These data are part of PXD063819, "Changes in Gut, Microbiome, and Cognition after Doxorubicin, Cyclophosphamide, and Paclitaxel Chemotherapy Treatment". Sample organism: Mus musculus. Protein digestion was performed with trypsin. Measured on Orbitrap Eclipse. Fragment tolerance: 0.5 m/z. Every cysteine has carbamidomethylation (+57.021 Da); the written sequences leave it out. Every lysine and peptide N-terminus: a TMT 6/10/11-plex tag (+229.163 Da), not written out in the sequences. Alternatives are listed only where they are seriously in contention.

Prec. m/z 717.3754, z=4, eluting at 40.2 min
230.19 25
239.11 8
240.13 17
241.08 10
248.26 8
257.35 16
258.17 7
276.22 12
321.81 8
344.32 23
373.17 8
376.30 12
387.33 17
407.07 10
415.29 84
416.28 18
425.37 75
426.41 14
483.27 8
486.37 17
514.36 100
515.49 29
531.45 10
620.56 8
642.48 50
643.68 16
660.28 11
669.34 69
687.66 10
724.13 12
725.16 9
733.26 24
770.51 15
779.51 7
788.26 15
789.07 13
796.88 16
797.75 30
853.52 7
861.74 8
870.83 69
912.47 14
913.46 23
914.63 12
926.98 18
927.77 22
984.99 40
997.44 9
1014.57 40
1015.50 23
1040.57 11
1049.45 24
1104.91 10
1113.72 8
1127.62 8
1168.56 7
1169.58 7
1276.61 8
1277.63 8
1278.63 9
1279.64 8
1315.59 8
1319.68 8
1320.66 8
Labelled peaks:
* 425.37 = y3 +HIR
* 913.46 = y7
* 620.56 = y10++ +GLR
* 669.34 = y11++ +P
* 733.26 = y12++ +Q
* 796.88 = y13++ +Q
* 870.83 = y14++ +F
* 926.98 = y15++ +L
* 984.99 = y16++ +D
* 1049.45 = y17++ +E
* 415.29 = b2 +NA
* 514.36 = b3 +V
* 642.48 = b4 +Q
* 770.51 = b5 +Q
* 1014.57 = b7 +ED
* 1127.62 = b8 +L
* 1319.68 = y11-NH3
* 724.13 = y12-H2O++
* 861.74 = y14-H2O++
* 997.44 = b7-NH3
* 387.33 = a2
* 486.37 = a3
* 344.32 = b1 or y5++
* 416.28 = b2 13C
* 426.41 = y3 13C
* 515.49 = b3 13C
* 643.68 = b4 13C
* 914.63 = y7 13C
* 1015.50 = b7 13C
* 1320.66 = y11-NH3 13C
What it could be: {"NAVQQEDLFQQPGLRPEFDHIR": "almost certain, 99%"}
Elemental formula: C124[13C]4H197N36[15N]O38; Monoisotopic mass: 2865.4725 Da